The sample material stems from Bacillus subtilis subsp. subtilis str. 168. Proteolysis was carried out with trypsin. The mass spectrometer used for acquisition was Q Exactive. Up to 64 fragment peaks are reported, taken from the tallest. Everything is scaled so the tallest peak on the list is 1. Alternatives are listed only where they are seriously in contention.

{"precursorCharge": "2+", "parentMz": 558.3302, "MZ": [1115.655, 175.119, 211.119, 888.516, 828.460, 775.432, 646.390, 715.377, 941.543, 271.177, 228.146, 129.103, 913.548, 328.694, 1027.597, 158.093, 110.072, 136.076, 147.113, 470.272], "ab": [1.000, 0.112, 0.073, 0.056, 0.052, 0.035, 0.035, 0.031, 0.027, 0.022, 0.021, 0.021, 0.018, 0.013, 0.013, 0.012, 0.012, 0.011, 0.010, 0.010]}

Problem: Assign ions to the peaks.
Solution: y1 +R 175.119; y6 646.390; y7 +E 775.432; y8 +I 888.516; b2 +AR 228.146; b4 +IE 470.272; b7 +SSA 715.377; b8 +L 828.460; b9 +I 941.543; y1-NH3 158.093; y2-NH3 271.177; y9-NH3 1027.597; b2-NH3 211.119; a9 913.548; p 1115.655

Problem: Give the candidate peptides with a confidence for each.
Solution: ARIESSALIR
ID confidence: 0.99

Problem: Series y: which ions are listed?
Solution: y1, y6, y7 and y8.

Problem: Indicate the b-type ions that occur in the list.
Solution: b2, b4, b7, b8 and b9.

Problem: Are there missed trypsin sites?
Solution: No cut occurred after R2, so the count is 1.